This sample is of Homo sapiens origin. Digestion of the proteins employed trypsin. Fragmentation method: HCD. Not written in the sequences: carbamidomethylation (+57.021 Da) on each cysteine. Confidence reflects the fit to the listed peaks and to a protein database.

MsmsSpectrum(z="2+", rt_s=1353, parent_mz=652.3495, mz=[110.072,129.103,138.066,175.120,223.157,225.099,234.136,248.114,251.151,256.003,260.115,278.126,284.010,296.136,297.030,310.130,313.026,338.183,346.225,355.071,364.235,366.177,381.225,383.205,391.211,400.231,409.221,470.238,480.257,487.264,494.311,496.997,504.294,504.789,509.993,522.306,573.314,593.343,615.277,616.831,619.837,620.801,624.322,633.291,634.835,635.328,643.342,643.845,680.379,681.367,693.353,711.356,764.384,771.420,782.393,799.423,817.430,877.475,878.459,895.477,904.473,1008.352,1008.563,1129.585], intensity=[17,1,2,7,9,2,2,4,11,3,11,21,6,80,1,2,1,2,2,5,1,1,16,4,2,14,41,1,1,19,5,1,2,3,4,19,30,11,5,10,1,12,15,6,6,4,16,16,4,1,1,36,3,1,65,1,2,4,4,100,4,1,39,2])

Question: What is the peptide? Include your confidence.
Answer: ASHILASHSPQR
Chance of being right: 0.99

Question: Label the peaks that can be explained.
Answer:
y1	175.120
y3	400.231
y4	487.264
y5	624.322
y6	711.356
y7	782.393
y8	895.477
y9	1008.563
y9++	504.789
y10++	573.314
y11++	616.831
b3	296.136
b4	409.221
b5	522.306
b6	593.343
b7	680.379
b8	817.430
b9	904.473
b11	1129.585
y3-NH3	383.205
y4-NH3	470.238
y7-H2O	764.384
y8-H2O	877.475
y8-NH3	878.459
b3-H2O	278.126
b4-H2O	391.211
b5-H2O	504.294
b8-H2O	799.423
a4	381.225
a5	494.311
parent-H2O++	643.342
int HI-CO	223.157
int SH	225.099
int HI	251.151
int SHI	338.183
int HIL	364.235
imm(H)	110.072
parent-H2O++ isotope	643.845